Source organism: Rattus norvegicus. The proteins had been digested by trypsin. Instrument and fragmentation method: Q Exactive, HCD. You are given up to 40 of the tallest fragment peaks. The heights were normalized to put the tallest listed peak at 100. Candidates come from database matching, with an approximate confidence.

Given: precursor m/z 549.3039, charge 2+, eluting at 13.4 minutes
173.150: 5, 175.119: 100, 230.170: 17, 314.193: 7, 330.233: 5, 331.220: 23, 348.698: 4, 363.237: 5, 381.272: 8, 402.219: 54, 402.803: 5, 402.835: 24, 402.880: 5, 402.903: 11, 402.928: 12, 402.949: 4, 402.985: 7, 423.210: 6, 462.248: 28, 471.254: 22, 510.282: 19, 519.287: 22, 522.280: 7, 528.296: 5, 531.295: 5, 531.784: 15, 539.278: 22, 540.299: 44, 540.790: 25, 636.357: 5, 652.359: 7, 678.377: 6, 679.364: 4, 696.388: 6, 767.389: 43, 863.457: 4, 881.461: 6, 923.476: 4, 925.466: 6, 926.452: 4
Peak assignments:
m/z 175.119: y1 +R
m/z 331.220: y2 +R
m/z 696.388: y5 +HLD
m/z 348.698: y5^2
m/z 402.219: b2 +(tmt)-GD
m/z 539.278: b3 +H
m/z 652.359: b4 +L
m/z 767.389: b5 +D
m/z 462.248: b6^2 +R
m/z 314.193: y2-NH3
m/z 678.377: y5-H2O
m/z 679.364: y5-NH3
m/z 540.299: parent-H2O^2
m/z 540.790: parent-NH3^2
m/z 522.280: int(HLDR)
m/z 230.170: whole tag
Peptide call: (tmt)-GDHLDRR [90%]
Molecular formula: C42[13C]4H77N16[15N]O14 | Calculated monoisotopic mass: 1096.5940 Da | Explained intensity: 65% | Cleavages seen: 5 of 6 | Protein match: Protein VAC14 homolog (Vac14, Q80W92) | Residues: 774-780 | Order taken from the database: G1-D2